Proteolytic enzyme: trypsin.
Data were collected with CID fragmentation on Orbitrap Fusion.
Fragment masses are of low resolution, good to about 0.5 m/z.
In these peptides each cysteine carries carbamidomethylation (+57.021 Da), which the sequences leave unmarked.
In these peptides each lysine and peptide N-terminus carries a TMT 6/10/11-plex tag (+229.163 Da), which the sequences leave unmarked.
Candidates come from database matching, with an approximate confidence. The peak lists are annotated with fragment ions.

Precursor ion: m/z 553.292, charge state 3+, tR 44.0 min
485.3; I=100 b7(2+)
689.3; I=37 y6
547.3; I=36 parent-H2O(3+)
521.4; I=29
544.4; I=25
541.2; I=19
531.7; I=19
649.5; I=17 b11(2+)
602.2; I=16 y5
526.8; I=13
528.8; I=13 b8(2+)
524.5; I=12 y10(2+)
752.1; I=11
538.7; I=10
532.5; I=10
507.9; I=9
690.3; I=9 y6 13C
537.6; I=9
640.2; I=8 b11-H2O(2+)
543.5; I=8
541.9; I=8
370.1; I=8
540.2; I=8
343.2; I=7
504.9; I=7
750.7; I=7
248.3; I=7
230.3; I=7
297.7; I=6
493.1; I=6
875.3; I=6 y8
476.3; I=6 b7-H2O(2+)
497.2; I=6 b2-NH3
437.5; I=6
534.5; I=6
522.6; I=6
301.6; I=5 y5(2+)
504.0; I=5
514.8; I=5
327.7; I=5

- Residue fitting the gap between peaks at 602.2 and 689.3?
  Between the peaks lies a gap of 87.1, matching serine (S), for which the residue mass is 87.0.

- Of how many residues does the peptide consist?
  13 residues.

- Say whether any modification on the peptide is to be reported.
  No, there is none to report.

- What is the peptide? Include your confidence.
  * RQPATADSPGSWR [0.99]